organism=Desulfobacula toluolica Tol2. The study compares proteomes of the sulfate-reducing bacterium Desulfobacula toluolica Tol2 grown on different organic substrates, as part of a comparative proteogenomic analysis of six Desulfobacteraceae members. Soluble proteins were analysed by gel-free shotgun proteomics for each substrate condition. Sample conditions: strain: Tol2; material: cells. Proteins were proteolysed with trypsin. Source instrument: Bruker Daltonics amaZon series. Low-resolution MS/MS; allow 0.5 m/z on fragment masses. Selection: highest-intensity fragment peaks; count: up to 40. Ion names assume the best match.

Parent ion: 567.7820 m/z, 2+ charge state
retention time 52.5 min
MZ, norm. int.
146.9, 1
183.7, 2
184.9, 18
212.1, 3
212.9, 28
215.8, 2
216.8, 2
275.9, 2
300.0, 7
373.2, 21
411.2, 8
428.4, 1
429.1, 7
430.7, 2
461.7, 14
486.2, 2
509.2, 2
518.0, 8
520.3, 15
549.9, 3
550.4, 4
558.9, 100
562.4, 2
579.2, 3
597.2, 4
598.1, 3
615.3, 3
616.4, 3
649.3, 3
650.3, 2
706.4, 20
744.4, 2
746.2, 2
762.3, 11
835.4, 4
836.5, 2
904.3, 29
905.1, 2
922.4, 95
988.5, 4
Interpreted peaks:
| m/z | ion |
|---|---|
| 373.2 | y3 +PEK |
| 520.3 | y4 +F |
| 649.3 | y5 +E |
| 706.4 | y6 +G |
| 835.4 | y7 +E |
| 922.4 | y8 +S |
| 461.7 | y8^2 |
| 518.0 | y9^2 +L |
| 429.1 | b4 |
| 486.2 | b5 +G |
| 615.3 | b6 +E |
| 762.3 | b7 +F |
| 988.5 | b9 +PE |
| 904.3 | y8-H2O |
| 411.2 | b4-H2O |
| 597.2 | b6-H2O |
| 744.4 | b7-H2O |
| 558.9 | parent-H2O^2 |
| 650.3 | y5 13C |
| 836.5 | y7 13C |
| 905.1 | y8-H2O 13C |
Proposed peptides:
1. VLSEGEFPEK, near certain, 99%
Calculated monoisotopic mass: 1133.5605 Da | Explained intensity: 80% | Bonds covered: 8 of 9 | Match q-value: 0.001 | From protein: sulfate adenylyltransferase (sat2, K0NRF4) | Taxon: Desulfobacula toluolica